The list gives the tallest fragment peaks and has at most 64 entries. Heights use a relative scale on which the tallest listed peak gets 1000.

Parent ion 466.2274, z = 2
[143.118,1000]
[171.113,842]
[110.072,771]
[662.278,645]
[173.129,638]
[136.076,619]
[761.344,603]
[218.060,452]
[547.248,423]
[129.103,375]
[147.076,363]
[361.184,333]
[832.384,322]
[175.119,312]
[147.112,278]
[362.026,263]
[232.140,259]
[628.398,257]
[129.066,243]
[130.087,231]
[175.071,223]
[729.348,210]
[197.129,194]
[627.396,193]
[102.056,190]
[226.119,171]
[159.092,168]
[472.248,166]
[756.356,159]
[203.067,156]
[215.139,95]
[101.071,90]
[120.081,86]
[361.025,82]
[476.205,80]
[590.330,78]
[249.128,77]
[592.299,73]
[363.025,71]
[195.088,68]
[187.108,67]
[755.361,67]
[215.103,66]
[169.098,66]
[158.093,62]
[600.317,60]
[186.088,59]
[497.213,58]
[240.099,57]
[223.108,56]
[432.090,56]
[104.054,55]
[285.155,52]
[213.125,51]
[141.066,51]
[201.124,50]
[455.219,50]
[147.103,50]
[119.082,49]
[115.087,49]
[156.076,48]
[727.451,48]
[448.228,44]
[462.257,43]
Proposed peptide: VAVDADEGR (very strong)
Formula: C37H62N12O16; Theoretical neutral mass: 930.4407 Da; Intensity explained: 38%; Cleavages seen: 7 of 8; Organism: Oryza sativa; Measured neutral mass: 930.440 Da; Order not fixed by the main ion series: A5-D6
Fragment annotation: 175.12 is y1 | 232.14 is y2 | 361.18 is y3 | 547.25 is y5 | 662.28 is y6 | 761.34 is y7 | 832.38 is y8 | 171.11 is b2 | 158.09 is y1-NH3 | 143.12 is a2 | 102.06 is E immonium

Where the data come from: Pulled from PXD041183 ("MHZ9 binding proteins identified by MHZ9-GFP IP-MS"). The material is from Oryza sativa. Seedlings treated with ethylene, proteins extracted in NP-40 IP buffer, GFP-Trap bead immunoprecipitation, elution in SDS loading buffer; LC-MS/MS on a Q Exactive. Recorded for this sample: material: etiolated seedlings; treatment: ethylene; dose: 10 μL/L; time: 8 h ethylene, 2-day-old seedlings; extract: GFP-Trap immunoprecipitation. The digesting enzyme was trypsin. The mass spectrometer used for acquisition was Q Exactive.